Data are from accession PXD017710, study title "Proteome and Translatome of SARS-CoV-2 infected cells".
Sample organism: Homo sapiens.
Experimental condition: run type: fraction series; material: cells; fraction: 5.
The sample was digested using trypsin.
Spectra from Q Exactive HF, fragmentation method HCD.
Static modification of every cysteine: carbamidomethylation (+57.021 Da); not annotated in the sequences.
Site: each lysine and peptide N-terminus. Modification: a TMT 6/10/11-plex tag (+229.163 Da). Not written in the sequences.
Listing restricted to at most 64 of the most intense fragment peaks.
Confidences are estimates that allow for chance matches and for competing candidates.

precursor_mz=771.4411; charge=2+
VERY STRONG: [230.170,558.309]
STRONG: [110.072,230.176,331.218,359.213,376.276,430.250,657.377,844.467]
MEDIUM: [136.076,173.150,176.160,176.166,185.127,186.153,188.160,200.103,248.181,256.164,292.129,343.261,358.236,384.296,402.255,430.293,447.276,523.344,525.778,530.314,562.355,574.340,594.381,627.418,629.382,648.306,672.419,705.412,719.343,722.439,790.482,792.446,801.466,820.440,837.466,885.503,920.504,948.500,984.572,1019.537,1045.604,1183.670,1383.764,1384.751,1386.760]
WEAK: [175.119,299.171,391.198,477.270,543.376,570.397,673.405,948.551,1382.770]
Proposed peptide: EAQVYQAFK (almost certain, 99%)
Precursor error: +1.4 ppm
Bonds covered: 8 of 8
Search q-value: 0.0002
Species: Homo sapiens
Precursor neutral mass: 1540.868 Da
Annotation: 136.076 [immonium Y], 200.103 [internal AQ], 230.170 [intact tag], 292.129 [internal YQ], 299.171 [internal AQV], 331.218 [a1+], 359.213 [b1+], 376.276 [y1+], 391.198 [internal QVY], 402.255 [a2+], 430.250 [b2+], 523.344 [y2+], 530.314 [a3+], 558.309 [b3+], 594.381 [y3+], 629.382 [a4+], 657.377 [b4+], 705.412 [y4-NH3+], 722.439 [y4+], 792.446 [a5+], 820.440 [b5+], 885.503 [y5+], 920.504 [a6+], 948.500 [b6+], 984.572 [y6+], 1019.537 [b7+], 1183.670 [y8+]